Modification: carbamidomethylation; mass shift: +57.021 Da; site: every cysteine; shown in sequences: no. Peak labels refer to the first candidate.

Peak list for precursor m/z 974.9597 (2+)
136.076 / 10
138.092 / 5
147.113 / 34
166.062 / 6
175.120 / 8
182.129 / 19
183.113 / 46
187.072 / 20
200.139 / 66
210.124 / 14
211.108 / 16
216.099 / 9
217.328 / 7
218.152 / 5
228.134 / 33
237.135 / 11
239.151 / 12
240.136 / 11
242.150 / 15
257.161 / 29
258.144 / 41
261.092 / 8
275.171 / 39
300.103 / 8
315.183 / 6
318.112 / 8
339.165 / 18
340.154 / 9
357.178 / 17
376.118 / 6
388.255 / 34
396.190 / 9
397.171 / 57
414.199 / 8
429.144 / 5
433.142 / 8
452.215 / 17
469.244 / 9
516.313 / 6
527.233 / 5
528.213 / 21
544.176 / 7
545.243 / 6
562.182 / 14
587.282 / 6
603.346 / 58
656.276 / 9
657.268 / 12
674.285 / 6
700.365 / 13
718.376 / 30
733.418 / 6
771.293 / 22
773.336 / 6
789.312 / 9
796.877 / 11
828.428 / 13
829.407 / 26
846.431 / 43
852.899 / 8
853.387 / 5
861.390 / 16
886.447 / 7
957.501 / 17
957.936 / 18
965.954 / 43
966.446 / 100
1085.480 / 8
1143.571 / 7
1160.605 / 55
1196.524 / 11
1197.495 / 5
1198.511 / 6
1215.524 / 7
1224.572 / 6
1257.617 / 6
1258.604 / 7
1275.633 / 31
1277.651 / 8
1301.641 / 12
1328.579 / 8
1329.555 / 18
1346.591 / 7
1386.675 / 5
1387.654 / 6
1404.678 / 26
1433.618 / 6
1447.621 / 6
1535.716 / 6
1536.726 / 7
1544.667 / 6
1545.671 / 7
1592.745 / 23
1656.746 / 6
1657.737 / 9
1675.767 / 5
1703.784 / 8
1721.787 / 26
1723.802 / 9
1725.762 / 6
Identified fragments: {"147.113": "y1", "187.072": "EG internal", "200.139": "a2", "210.124": "b2-H2O", "211.108": "b2-NH3", "216.099": "SQ internal", "228.134": "b2", "242.150": "QL internal", "257.161": "y2-H2O", "258.144": "y2-NH3", "261.092": "ME internal", "275.171": "y2", "300.103": "EGM-H2O internal", "315.183": "WK internal", "318.112": "EGM internal", "339.165": "b3-H2O", "340.154": "b3-NH3", "357.178": "b3", "376.118": "MED internal", "388.255": "y3", "396.190": "b4-H2O", "397.171": "b4-NH3", "414.199": "b4", "433.142": "GMED internal", "516.313": "y4", "527.233": "b5-H2O", "528.213": "b5-NH3", "545.243": "b5", "603.346": "y5", "656.276": "b6-H2O", "674.285": "b6", "700.365": "y6-H2O", "718.376": "y6", "771.293": "b7-H2O", "789.312": "b7", "796.877": "y13++", "828.428": "y7-H2O", "829.407": "y7-NH3", "846.431": "y7", "861.390": "y14++", "957.501": "y8-NH3", "965.954": "precursor-H2O++", "966.446": "precursor-NH3++", "1085.480": "b9-H2O", "1143.571": "y9-NH3", "1160.605": "y9", "1257.617": "y10-H2O", "1258.604": "y10-NH3", "1275.633": "y10", "1328.579": "b11-H2O", "1329.555": "b11-NH3", "1346.591": "b11", "1386.675": "y11-H2O", "1387.654": "y11-NH3", "1404.678": "y11", "1433.618": "b12", "1535.716": "y12", "1536.726": "y12 iso1", "1592.745": "y13", "1656.746": "b14-H2O", "1657.737": "b14-NH3", "1703.784": "y14-H2O", "1721.787": "y14"}
Plausible peptides:
  QVEGMEDWKQDSQLQK: 99%
Monoisotopic mass: 1947.8996 Da
Mass error: +2.7 ppm
Matched intensity: 78%
Bonds covered: 13 of 15
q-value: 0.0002
From protein: Zinc-alpha-2-glycoprotein (AZGP1, P25311)
Species: Homo sapiens
Order not shown by the fragments: Q1-V2, W8-K9

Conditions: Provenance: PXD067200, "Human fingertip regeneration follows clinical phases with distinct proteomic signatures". The sample material stems from Homo sapiens. Wound fluid proteins separated by gel; gel regions excised, reduced, alkylated, in-gel trypsin digested; retention time peptide standards spiked; nano-LC with trap column, 90 min gradient; Q Exactive HF data-dependent acquisition, label-free. The sample: material: wound fluid; clinical group: fingertip amputation wound; treatment: silicone finger cap. Cleavage enzyme: trypsin. Mass spectrometer used: Q Exactive HF.